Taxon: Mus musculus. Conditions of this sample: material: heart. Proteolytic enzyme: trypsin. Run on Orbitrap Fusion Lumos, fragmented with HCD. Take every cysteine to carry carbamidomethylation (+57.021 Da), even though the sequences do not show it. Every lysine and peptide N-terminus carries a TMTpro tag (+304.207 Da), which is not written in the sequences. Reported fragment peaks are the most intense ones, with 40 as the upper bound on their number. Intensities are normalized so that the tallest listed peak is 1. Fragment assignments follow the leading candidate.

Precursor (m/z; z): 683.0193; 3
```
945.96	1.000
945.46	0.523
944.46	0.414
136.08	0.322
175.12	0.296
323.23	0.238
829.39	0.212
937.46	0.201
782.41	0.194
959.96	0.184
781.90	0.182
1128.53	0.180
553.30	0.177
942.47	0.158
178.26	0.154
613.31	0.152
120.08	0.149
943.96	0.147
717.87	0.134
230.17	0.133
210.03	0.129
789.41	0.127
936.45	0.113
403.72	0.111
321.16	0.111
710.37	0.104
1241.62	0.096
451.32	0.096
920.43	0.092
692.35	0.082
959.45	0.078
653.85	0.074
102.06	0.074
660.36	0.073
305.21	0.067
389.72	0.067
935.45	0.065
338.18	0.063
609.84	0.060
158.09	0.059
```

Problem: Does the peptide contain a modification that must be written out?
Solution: Modifications to report: none.

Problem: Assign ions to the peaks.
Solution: y1 (175.12); y2 (338.18); y4 (613.31); y6 (829.39); y7 (942.47); y9 (1128.53); y10 (1241.62); b4^2+ (403.72); b7^2+ (553.30); b8^2+ (609.84); b10^2+ (717.87); b11^2+ (781.90); y1-17 (158.09); y2-17 (321.16); b3-17 (660.36); b4-17 (789.41); imm(E) (102.06); imm(F) (120.08); imm(Y) (136.08); intact tag (305.21); b11^2+ M+1 (782.41)

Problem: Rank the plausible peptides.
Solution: SREELGELSEQFYR [secure, 99%]

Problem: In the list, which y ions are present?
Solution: y1, y2, y4, y6, y7, y9 and y10.

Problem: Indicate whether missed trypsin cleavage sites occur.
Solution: Cleavage did not occur after R2; the total is 1.